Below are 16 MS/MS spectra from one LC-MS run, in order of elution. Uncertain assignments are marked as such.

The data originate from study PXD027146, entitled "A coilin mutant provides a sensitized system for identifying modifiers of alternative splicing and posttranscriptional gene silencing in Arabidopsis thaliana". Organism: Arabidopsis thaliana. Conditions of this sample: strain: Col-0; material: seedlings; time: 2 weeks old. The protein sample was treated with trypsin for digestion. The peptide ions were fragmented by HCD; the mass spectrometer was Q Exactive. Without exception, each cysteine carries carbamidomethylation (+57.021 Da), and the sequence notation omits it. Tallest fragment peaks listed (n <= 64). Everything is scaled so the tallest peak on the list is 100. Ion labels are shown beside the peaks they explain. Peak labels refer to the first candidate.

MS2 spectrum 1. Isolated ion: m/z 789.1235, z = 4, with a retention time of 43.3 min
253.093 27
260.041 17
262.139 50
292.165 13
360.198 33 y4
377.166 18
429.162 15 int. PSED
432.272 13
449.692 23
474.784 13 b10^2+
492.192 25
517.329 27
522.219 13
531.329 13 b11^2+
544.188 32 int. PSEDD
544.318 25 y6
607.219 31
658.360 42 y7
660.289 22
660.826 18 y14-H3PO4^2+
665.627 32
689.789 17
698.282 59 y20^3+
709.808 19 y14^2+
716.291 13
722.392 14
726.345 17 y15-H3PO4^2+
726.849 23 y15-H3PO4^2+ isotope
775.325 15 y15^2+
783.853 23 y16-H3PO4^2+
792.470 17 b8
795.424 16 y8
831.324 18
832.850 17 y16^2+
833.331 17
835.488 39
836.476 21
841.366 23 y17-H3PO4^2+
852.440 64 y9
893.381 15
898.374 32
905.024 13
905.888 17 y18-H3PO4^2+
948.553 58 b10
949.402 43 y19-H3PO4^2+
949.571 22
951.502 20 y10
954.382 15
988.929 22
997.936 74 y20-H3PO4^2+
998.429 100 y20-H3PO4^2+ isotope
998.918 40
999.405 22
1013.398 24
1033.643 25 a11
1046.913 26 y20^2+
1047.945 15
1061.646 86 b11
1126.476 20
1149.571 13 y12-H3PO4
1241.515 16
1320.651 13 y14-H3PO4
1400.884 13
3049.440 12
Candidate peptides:
  LIKAHGTAVGLPSEDDMGNS[Phospho]EVGHNALGAGR: highly likely, 95%

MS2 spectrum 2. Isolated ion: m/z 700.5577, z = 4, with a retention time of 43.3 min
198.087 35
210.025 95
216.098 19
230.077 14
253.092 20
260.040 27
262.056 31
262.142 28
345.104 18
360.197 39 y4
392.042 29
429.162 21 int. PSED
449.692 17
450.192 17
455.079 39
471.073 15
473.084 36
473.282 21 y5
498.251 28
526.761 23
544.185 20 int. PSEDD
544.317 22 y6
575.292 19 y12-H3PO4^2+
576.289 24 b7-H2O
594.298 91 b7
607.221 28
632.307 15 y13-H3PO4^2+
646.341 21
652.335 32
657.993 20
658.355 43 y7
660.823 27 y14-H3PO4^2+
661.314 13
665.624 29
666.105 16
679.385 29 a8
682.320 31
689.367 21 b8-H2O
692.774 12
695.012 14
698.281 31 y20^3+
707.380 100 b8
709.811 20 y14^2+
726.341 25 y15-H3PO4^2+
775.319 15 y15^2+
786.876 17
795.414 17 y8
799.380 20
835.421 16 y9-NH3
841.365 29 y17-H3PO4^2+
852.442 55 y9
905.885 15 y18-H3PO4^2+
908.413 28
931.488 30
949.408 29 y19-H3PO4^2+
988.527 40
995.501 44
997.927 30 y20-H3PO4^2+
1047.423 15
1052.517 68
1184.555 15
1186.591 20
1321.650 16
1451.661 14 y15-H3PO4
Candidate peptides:
  AHGTAVGLPSEDDMGNS[Phospho]EVGHNALGAGR: highly likely, 95%

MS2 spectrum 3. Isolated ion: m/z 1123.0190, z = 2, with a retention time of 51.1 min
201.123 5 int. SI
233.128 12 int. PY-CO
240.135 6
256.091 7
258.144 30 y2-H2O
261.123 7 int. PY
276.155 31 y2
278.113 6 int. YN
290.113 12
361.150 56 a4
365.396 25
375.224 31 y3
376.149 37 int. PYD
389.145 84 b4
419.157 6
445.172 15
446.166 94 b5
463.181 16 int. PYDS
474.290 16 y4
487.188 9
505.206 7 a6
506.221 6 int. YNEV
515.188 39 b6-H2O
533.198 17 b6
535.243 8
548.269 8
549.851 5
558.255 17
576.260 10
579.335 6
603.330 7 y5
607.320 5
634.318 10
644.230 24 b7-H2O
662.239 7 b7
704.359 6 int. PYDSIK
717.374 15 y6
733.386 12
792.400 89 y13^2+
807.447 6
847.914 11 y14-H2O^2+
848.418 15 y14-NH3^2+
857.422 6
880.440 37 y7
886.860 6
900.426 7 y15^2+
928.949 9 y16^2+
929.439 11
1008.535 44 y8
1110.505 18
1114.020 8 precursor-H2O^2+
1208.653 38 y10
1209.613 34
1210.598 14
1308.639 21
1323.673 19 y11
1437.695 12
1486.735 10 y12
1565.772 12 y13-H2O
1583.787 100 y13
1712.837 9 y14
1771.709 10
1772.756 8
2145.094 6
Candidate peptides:
  AN[Ammonia-loss]GYGSEPYDSIKYNEVVEK: more likely than not, 70%

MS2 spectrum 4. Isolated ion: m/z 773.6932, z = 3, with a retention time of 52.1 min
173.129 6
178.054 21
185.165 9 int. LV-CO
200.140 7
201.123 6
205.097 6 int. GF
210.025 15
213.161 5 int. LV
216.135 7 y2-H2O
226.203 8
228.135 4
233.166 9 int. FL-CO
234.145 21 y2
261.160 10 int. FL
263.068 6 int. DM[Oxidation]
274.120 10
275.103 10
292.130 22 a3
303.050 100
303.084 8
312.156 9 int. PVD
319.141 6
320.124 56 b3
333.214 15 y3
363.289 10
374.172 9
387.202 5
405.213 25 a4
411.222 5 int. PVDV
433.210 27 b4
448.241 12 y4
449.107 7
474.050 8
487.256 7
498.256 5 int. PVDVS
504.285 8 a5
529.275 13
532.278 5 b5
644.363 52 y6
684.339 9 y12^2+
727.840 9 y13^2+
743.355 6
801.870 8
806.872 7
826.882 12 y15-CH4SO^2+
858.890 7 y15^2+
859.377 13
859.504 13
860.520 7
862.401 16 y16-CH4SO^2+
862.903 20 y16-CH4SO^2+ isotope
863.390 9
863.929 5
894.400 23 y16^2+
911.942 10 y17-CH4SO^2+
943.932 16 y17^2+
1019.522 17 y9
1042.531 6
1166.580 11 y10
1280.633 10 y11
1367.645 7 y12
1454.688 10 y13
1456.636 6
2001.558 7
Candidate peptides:
  N[Deamidated]GFLVADM[Oxidation]SSNFCSKPVDVSK: highly likely, 95%

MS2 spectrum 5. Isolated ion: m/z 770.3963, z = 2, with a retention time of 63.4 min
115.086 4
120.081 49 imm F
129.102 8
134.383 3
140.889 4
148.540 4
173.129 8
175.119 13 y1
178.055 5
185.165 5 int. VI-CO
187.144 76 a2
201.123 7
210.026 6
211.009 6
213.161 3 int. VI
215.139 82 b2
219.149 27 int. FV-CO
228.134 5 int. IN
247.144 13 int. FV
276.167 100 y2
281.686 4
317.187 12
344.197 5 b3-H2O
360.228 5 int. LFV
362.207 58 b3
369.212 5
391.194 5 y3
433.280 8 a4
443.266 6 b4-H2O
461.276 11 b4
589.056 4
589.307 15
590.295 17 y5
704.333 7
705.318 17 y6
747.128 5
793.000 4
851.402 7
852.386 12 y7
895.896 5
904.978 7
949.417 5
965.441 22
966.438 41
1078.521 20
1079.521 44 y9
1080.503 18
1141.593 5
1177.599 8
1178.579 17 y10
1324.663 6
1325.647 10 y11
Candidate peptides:
  TLFVINFDAQN[Deamidated]TR: almost certain, 99%

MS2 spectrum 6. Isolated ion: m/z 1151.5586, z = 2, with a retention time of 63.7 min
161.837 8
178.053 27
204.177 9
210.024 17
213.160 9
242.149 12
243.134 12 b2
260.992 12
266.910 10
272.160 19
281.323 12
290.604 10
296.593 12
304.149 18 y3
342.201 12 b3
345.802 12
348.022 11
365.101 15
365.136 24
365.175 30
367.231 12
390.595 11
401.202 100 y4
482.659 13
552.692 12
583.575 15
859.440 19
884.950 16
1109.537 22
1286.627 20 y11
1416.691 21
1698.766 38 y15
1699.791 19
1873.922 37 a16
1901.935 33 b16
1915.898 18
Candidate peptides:
  ELVVYPADEPMRESWVPPTS: highly likely, 90%

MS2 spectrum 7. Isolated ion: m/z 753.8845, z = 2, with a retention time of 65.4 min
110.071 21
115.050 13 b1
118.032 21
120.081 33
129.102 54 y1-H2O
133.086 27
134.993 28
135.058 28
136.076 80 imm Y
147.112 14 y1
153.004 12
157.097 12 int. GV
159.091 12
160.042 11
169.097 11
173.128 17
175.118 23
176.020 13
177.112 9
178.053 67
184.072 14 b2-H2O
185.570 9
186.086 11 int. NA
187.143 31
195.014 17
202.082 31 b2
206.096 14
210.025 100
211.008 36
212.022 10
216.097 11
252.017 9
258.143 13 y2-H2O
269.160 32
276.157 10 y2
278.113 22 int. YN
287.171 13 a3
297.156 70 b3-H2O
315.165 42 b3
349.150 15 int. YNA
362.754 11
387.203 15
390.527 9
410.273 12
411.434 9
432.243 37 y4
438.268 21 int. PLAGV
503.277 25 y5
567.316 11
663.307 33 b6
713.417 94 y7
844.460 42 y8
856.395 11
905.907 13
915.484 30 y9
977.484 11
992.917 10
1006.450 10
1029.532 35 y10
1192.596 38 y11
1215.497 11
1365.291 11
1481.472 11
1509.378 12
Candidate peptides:
  [Carbamyl]-ASIYNAMPLAGVEK: highly likely, 85%

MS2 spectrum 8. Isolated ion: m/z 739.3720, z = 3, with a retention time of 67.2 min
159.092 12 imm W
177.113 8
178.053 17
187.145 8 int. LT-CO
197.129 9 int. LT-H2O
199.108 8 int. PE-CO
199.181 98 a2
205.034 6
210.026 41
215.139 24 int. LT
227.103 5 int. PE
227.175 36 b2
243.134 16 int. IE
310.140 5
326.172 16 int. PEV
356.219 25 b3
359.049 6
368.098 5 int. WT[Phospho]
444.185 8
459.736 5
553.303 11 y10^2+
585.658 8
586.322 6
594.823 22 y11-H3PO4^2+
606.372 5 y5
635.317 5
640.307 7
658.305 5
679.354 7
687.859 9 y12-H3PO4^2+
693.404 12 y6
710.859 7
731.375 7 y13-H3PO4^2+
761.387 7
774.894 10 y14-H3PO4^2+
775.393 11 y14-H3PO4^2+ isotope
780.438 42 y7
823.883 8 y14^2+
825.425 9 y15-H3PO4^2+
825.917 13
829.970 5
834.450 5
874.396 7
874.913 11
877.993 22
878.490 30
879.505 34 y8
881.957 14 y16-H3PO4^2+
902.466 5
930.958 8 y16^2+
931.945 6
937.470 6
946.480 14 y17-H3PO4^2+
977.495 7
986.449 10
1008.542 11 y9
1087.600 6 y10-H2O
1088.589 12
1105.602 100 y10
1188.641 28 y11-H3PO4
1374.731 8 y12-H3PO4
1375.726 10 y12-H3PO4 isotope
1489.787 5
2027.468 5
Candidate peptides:
  LIELTSSWT[Phospho]PEVSSFRVGK: almost certain, 99%

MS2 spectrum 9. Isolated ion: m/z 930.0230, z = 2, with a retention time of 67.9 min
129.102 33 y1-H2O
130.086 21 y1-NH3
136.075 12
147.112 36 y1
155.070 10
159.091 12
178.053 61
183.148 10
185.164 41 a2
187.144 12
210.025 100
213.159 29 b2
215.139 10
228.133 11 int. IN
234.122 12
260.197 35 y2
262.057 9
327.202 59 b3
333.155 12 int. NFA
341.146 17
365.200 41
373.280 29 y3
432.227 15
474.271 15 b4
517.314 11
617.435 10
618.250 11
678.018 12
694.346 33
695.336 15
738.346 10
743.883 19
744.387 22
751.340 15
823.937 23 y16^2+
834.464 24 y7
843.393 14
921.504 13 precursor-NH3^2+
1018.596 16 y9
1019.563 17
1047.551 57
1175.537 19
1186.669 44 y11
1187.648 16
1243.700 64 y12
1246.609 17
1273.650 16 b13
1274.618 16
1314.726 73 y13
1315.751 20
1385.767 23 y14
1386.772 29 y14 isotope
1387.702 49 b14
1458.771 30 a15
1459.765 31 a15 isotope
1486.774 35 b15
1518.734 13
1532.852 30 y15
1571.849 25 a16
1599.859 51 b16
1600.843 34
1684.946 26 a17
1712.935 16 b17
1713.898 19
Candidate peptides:
  VINFAAGPAALPENVLLK with a sodium ion in place of a proton (+21.982 Da) (unlocalised): highly likely, 90%

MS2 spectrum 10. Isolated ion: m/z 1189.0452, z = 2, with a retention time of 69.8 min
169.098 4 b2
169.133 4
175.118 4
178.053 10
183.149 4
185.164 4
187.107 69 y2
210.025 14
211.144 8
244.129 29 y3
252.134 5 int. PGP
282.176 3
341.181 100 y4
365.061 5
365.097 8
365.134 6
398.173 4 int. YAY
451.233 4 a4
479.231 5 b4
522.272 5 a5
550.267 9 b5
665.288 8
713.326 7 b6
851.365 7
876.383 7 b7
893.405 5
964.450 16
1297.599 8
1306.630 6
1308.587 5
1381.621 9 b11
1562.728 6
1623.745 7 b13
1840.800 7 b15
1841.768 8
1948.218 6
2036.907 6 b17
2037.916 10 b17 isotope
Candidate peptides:
  APFYAYYKDFDIEGCPVPGPA: almost certain, 99%

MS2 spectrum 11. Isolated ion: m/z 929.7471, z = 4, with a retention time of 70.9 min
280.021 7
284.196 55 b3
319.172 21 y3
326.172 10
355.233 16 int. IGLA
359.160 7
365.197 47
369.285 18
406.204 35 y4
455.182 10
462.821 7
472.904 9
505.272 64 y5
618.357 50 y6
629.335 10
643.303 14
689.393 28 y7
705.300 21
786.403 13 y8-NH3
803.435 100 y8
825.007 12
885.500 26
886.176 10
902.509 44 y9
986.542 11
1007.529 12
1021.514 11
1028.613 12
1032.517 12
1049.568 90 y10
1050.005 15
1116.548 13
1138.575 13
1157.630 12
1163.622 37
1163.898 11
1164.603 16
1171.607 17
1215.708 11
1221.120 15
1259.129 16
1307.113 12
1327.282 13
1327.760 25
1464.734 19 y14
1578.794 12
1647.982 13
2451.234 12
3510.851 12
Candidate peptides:
  LIGLAGETNIQGEEQKKLDVLSNDVFVNALVSSGR picked at isotope +2: about even, 55%
  LIGLAGETN[Deamidated]IQGEEQKKLDVLSNDVFVNALVSSGR picked at isotope +1: less likely, 20%
  LIGLAGETNIQ[Deamidated]GEEQKKLDVLSNDVFVNALVSSGR picked at isotope +1: less likely, 5%

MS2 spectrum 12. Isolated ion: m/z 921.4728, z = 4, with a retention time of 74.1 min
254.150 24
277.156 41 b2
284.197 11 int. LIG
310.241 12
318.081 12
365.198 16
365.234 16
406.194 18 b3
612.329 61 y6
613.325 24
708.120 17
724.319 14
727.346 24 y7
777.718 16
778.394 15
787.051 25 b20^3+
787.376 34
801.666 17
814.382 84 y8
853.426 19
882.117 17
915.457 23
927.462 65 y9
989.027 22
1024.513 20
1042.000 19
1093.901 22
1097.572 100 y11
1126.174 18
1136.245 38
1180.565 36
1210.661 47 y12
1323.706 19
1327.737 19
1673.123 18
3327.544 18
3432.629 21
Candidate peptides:
  IYEDEGFKYISQSFEKGTVHLIGLLSDGGVHSR picked at isotope +1: highly likely, 85%

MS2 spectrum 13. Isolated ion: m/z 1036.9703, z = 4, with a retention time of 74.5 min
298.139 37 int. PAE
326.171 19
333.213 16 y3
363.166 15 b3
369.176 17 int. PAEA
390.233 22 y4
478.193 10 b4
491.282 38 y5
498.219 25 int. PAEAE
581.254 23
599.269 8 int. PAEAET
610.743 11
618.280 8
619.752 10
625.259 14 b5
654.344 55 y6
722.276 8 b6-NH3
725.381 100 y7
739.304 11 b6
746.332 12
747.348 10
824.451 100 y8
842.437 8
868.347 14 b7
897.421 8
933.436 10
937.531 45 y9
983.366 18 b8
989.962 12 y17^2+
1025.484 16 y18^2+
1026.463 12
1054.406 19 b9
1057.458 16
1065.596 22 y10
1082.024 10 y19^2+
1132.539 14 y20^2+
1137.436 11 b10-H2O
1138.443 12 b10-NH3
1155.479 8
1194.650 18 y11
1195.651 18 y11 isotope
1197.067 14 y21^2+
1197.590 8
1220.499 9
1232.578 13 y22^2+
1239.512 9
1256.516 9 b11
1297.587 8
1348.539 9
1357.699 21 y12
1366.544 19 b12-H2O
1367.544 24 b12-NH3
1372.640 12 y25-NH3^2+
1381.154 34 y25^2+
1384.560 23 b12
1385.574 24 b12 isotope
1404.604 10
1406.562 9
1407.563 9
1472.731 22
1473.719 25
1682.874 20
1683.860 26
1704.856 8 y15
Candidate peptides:
  YAQDFNEDATTQPAEAETLANCPIDYEQLVAYTGSVK with a sodium ion in place of a proton (+21.982 Da); the site is not settled: highly likely, 90%

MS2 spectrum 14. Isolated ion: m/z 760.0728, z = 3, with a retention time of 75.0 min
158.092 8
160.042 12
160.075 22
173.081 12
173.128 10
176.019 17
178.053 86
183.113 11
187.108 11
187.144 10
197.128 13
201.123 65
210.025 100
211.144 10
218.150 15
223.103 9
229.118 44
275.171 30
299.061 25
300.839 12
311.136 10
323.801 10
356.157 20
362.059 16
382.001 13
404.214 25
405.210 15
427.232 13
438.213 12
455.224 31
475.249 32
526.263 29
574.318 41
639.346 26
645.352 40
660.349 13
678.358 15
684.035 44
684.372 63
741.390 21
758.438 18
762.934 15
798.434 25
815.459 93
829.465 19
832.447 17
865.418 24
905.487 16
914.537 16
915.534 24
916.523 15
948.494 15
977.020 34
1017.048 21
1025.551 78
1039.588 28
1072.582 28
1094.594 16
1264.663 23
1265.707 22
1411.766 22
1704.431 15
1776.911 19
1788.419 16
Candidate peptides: unknown

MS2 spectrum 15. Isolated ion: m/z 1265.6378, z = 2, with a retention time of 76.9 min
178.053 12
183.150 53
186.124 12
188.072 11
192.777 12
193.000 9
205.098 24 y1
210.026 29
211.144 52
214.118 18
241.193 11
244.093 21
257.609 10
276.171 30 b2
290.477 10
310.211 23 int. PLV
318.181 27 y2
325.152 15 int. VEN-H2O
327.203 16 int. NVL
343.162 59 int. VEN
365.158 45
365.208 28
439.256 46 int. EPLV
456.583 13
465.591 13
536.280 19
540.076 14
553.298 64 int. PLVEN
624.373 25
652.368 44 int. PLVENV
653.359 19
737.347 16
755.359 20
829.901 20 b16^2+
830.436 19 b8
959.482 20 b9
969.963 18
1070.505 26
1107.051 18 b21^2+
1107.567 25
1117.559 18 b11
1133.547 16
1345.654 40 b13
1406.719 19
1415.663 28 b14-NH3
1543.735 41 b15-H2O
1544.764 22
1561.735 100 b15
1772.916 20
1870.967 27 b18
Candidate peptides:
  FKPLAGTDEASLDSEPLVENVLW: highly likely, 90%

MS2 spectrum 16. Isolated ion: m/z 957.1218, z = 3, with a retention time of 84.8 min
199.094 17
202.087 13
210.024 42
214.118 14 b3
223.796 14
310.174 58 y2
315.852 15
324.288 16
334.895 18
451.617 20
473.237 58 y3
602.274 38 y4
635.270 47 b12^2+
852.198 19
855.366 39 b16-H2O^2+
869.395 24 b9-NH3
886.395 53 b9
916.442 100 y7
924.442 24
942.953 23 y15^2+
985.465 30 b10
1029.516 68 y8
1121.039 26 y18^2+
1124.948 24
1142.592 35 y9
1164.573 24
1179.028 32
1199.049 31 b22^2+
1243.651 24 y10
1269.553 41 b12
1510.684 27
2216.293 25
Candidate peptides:
  VGGDGKDAWVFDIDETLLSNIEYYK with a sodium ion in place of a proton (+21.982 Da); the site is not settled: highly likely, 90%